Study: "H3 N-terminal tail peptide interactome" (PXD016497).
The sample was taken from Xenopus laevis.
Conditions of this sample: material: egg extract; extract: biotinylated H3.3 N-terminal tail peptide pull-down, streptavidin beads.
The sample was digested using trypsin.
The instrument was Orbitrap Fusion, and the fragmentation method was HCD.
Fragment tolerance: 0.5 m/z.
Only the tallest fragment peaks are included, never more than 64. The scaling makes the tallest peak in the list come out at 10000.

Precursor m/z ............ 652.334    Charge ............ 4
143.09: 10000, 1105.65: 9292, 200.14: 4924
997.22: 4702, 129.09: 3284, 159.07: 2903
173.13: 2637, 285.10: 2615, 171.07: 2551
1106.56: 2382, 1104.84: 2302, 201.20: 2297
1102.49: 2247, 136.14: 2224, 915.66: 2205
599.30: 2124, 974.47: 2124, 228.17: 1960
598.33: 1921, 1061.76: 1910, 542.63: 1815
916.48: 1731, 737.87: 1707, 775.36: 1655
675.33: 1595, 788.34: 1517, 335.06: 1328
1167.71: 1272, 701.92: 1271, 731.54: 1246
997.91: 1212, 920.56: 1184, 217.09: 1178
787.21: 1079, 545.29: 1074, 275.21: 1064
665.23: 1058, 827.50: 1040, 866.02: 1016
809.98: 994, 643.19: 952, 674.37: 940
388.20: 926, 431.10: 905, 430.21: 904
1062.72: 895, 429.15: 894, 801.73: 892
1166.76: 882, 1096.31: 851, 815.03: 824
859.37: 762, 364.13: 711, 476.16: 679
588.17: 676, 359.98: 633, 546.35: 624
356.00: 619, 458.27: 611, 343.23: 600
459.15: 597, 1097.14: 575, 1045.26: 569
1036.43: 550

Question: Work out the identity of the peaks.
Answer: 275.21 y2 +KK | 388.20 y3 +L | 588.17 y9++ | 731.54 y12++ +GDD | 866.02 y14++ +IR | 915.66 y15++ +V | 997.22 y16++ +Y | 665.23 y16+++ | 1061.76 y17++ +E | 171.07 b2 +GI | 285.10 b3 +N | 1166.76 b20++ | 129.09 y1-H2O | 598.33 y5-H2O | 599.30 y5-NH3 | 859.37 b8-NH3 | 143.09 a2 | 136.14 imm(Y) | 159.07 imm(W)

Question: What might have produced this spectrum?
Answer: GINLSEYVIRGDDEEWNEVLKK - confident

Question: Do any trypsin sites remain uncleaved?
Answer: 2, located after R10 and K21.

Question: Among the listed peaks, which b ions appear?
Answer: b2, b3 and b20.

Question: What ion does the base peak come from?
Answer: Assignment for m/z 143.09: a2, i.e. the first 2 residues (GI), charge 1+, minus CO.